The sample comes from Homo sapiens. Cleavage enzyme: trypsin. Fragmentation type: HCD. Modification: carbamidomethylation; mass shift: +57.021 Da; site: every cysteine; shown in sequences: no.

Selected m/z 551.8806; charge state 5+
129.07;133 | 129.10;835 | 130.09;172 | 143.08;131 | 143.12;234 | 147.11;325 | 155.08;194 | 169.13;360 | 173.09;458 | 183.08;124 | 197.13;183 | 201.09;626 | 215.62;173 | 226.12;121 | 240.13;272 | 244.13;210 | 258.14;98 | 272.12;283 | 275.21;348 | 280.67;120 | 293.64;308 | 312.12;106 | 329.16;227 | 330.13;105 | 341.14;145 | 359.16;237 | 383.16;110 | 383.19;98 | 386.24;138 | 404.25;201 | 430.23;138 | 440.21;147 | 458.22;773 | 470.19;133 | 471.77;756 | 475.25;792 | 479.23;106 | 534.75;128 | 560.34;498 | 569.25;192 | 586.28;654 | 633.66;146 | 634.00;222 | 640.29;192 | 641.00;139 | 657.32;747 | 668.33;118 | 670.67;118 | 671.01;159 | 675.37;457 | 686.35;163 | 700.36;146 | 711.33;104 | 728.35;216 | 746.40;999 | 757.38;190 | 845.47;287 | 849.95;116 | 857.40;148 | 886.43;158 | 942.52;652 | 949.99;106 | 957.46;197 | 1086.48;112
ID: KDDVQAAEAEANKKDEAPVADGVEKK
Estimated probability: 99%
Modified residues: none
Elemental formula: C115H191N33O45
Bonds covered: 16 of 25
Organism: Homo sapiens
Measured neutral mass: 2754.367 Da
Residues the ladder does not order: K1-D2, A9-E10, A11-A17, G22-V23
Interpreted peaks: 147.11 (y1), 275.21 (y2), 404.25 (y3), 560.34 (y5), 280.67 (y5++), 675.37 (y6), 746.40 (y7), 845.47 (y8), 942.52 (y9), 471.77 (y9++), 849.95 (y16++), 949.99 (y18++), 633.66 (y18+++), 700.36 (y20+++), 244.13 (b2), 359.16 (b3), 458.22 (b4), 586.28 (b5), 293.64 (b5++), 657.32 (b6), 329.16 (b6++), 728.35 (b7), 857.40 (b8), 129.10 (y1-H2O), 130.09 (y1-NH3), 386.24 (y3-H2O), 226.12 (b2-H2O), 341.14 (b3-H2O), 440.21 (b4-H2O), 569.25 (b5-NH3), 640.29 (b6-NH3), 711.33 (b7-NH3), 430.23 (a4), 143.08 (internal-AA), 169.13 (internal-PV-CO), 173.09 (internal-AE-CO), 183.08 (internal-AE-H2O), 197.13 (internal-PV), 201.09 (internal-AE), 240.13 (internal-EK-H2O), 258.14 (internal-EK), 272.12 (internal-AAE), 330.13 (internal-DDV), 383.19 (internal-PVAD), 634.00 (y18+++ iso1)